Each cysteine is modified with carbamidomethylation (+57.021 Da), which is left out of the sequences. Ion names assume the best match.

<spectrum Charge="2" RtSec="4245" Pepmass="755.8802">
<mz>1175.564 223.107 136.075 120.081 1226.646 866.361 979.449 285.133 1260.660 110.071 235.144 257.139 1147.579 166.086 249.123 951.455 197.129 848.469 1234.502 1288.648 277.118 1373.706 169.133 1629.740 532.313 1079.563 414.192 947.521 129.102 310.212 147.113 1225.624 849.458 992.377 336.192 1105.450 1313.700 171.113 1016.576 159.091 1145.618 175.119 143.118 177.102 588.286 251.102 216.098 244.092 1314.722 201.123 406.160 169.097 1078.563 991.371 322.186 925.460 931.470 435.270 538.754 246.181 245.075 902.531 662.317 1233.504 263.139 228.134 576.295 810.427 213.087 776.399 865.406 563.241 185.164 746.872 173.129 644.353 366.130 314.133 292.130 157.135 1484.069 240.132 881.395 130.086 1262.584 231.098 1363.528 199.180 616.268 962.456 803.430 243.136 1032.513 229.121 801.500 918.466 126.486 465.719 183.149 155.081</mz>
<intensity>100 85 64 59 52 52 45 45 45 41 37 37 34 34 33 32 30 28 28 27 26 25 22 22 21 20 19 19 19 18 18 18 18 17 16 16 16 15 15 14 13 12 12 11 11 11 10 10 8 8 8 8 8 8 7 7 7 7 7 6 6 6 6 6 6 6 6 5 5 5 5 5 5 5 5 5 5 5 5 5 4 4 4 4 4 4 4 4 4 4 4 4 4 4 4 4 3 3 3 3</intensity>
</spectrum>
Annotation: no ion series assigned
Sequence: no confident match
Measured neutral mass: 1509.746 Da

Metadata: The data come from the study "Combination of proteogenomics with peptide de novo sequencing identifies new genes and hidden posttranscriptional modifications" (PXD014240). This sample is of Sordaria macrospora origin. Enzymatic digestion was performed using trypsin.